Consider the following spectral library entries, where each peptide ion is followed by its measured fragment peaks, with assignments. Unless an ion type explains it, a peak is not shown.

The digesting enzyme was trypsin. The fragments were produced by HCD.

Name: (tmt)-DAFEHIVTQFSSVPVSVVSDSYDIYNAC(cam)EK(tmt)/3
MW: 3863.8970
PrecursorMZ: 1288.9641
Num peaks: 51
110.0703 25 imm. H
169.1321 15 internal VP-CO
187.1062 6 internal SV
197.1270 13 internal VP
230.1120 12 internal TQ
230.1686 26 whole tag
266.1481 16 internal SVP-H2O
284.1585 18 internal SVP
345.1944 6 b1+
376.2730 26 y1+
383.2260 13 internal SVPV
415.2027 100 b5++
416.2312 5 b2+
471.7443 54 b6++
482.2937 6 internal PVSVV
505.3142 14 y2+
521.2777 41 b7++
562.7960 41 b8-H2O++
571.8017 18 b8++
626.8247 30 b9-H2O++
635.8300 41 b9++
664.3447 6 a4+
665.3438 29 y3+
692.3394 59 b4+
709.3634 32 b10++
736.3798 26 y4+
743.8736 17 b11-H2O++
752.8788 10 b11++
787.3898 23 b12-H2O++
796.3946 4 b12++
801.4023 14 a5+
829.3967 82 b5+
836.9228 12 b13-H2O++
850.4213 34 y5+
914.4860 10 a6+
942.4797 56 b6+
1013.4829 40 y6+
1041.5476 48 b7+
1124.5837 11 b8-H2O+
1126.5669 21 y7+
1142.5950 10 b8+
1241.5930 16 y8+
1270.6475 9 b9+
1404.6531 8 y9+
1417.7209 5 b10+
1491.6859 13 y10+
1573.7706 9 b12-H2O+
1606.7123 5 y11+
1672.8385 6 b13-H2O+
1693.7416 13 y12+
1792.8129 7 y13+
Probability correct: 0.99

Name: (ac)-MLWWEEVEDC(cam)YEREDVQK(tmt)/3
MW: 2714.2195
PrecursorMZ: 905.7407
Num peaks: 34
146.0623 2 a1+
159.0906 100 imm. W
230.1690 16 whole tag
259.0911 2 internal EE
272.1744 3 internal LW-CO
287.1411 11 b2+
288.1324 2 internal WE-CO
300.1688 7 internal LW
316.1272 4 internal WE
344.1423 2 internal VED
345.1685 2 internal WW-CO
373.1637 3 internal WW
376.2734 13 y1+
445.1692 3 internal WEE
445.2232 2 a3+
473.2196 5 b3+
502.2867 6 y6++
504.3312 11 y2+
603.3983 12 y3+
648.3387 3 y8++
659.2964 3 b4+
718.4243 5 y4+
728.3524 15 y9++
785.8651 8 y10++
847.4658 4 y5+
850.3878 7 y11++
899.9191 8 y12++
955.9363 5 y13-NH3++
964.4416 8 y13++
986.5394 3 y6-NH3+
1019.9598 3 y14-H2O++
1028.9617 8 y14++
1122.0001 9 y15++
1215.0409 2 y16++
Probability correct: 0.99

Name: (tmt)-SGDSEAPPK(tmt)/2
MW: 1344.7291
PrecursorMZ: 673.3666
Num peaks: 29
141.1013 4 internal AP-CO
169.0960 3 internal AP
217.0807 3 internal SE
230.1689 74 whole tag
288.1173 2 internal SEA
289.2056 7 a1+
317.2004 12 b1+
374.2212 5 b2+
376.2735 54 y1+
473.3254 43 y2+
489.2475 58 b3+
548.2836 3 a4+
552.3668 6 y3-H2O+
558.2698 2 b4-H2O+
570.3771 100 y3+
576.2786 19 b4+
641.4137 23 y4+
664.3618 6 precursor-H2O++
677.3254 38 a5+
687.3086 6 b5-H2O+
705.3199 86 b5+
748.3619 26 a6+
758.3441 4 b6-H2O+
770.4559 3 y5+
776.3564 69 b6+
857.4861 14 y6+
873.4088 9 b7+
972.5109 2 y7+
1029.5349 3 y8+
Probability correct: 0.99

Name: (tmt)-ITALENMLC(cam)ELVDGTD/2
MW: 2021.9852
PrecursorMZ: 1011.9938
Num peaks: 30
133.0419 16 imm. C(cam)
159.0752 6 internal GT
215.1375 7 internal LE-CO
217.0807 7 y2-H2O+
226.0812 5 internal EN-H2O
230.1687 29 whole tag
235.0910 6 y2+
243.1324 5 internal LE
244.0914 8 internal EN
262.0836 7 internal C(cam)E-CO
272.1218 4 internal VDG
274.1017 17 y3-H2O+
274.1201 6 internal LC(cam)
290.0788 27 internal C(cam)E
343.2524 11 b1+
357.1747 6 internal LEN
389.1278 10 y4-H2O+
403.1618 14 internal LC(cam)E
444.2994 12 b2+
515.3351 26 b3+
628.4183 34 b4+
757.4594 51 b5+
843.5078 5 a6+
871.5011 100 b6+
974.5437 8 a7+
985.5240 4 b7-NH3+
1002.5402 53 b7+
1115.6244 24 b8+
1116.6270 24 b8+ M+1
1404.7007 6 b10+
Probability correct: 0.99